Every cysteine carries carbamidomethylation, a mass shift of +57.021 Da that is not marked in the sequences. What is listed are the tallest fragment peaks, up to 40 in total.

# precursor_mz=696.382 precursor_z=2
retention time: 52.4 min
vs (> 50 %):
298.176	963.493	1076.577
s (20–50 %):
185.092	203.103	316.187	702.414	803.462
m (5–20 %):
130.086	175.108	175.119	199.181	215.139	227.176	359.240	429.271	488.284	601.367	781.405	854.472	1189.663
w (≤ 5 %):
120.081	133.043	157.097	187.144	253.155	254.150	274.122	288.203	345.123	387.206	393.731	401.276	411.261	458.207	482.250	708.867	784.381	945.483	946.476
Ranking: {"TTLLCTTIEALR": "confident"}
Chemical formula: C59H106N16O20S | Share of listed intensity explained: 92% | Taxon: Cupriavidus necator | Order taken from the database: none
Fragment ions:
imm. C(cam)	133.043
a2	175.108
y1	175.119
b2-H2O	185.092
TL-CO internal	187.144
LL-CO internal	199.181
b2	203.103
TL internal	215.139
LL internal	227.176
LC internal	274.122
y2	288.203
b3-H2O	298.176
b3	316.187
y3	359.240
LLC internal	387.206
a4	401.276
b4-H2O	411.261
b4	429.271
y8^2+	482.250
y4	488.284
y5	601.367
y6	702.414
y7	803.462
y8-H2O	945.483
y8-NH3	946.476
y8	963.493
y9	1076.577
y10	1189.663

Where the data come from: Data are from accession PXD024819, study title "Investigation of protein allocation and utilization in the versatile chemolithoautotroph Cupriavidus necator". The sample was obtained from Cupriavidus necator H16. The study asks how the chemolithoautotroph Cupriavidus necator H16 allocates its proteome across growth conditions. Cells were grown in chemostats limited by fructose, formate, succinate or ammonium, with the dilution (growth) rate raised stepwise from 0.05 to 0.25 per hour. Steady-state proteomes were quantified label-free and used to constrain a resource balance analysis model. Proteins were proteolysed with trypsin. The fragmentation method was HCD, and the measurements were made on Q Exactive HF.